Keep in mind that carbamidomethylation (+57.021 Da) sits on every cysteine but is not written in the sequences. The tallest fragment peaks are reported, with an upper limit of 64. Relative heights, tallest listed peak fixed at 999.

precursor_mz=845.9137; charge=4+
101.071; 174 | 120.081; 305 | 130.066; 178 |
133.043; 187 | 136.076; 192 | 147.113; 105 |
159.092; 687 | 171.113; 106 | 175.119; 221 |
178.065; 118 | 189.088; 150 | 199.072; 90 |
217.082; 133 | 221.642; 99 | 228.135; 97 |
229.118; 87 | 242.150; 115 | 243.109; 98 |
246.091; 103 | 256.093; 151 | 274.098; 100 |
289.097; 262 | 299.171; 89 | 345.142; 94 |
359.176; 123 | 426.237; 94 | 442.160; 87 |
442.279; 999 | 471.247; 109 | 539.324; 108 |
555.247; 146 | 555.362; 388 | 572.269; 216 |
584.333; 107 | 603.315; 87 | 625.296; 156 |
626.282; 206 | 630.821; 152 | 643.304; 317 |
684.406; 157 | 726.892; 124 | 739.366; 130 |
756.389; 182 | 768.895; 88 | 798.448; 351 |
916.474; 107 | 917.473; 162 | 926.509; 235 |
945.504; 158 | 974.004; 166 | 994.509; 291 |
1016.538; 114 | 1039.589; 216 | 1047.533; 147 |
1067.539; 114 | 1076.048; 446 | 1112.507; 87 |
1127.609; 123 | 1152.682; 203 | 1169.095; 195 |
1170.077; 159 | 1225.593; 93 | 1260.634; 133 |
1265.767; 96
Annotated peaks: 442.279 = y4, 159.092 = imm W, 1076.048 = y19^2+, 555.362 = y5, 798.448 = y7, 643.304 = b7, 120.081 = imm F, 289.097 = int. CQ, 926.509 = y8, 175.119 = y1, 572.269 = b6, 1039.589 = y9, 626.282 = b7-NH3, 1152.682 = y10, 1169.095 = y20^2+, 133.043 = imm C(cam), 756.389 = b8, 101.071 = imm Q, 974.004 = y17^2+, 684.406 = y6, 625.296 = b7-H2O, 256.093 = b3-H2O, 189.088 = a2, 1047.533 = y18^2+, 555.247 = b6-NH3, 217.082 = b2, 739.366 = b8-NH3, 242.150 = int. LQ, 1067.539 = y19-NH3^2+, 171.113 = int. AV, 221.642 = y4^2+, 243.109 = int. QN, 228.135 = int. NL, 1265.767 = y11, 345.142 = b4, 199.072 = b2-H2O, 299.171 = int. ANL, 442.160 = b5-NH3
Peptide call: DTGANLAICQWGFDDEANHLLLQNELPAVR
Probability: 0.99
Mods: only the fixed ones; Mass error: +0.0 ppm; Bonds covered: 18 of 29; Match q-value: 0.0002; Protein: T-complex protein 1 subunit epsilon (CCT5, Q5F411); Position in protein: 294-323

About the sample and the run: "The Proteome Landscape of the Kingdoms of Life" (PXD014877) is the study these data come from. Sample conditions: organism: Gallus gallus; fraction: high-pH fraction 7. The peptides result from digestion with trypsin. Acquisition details: instrument Q Exactive, fragmentation HCD.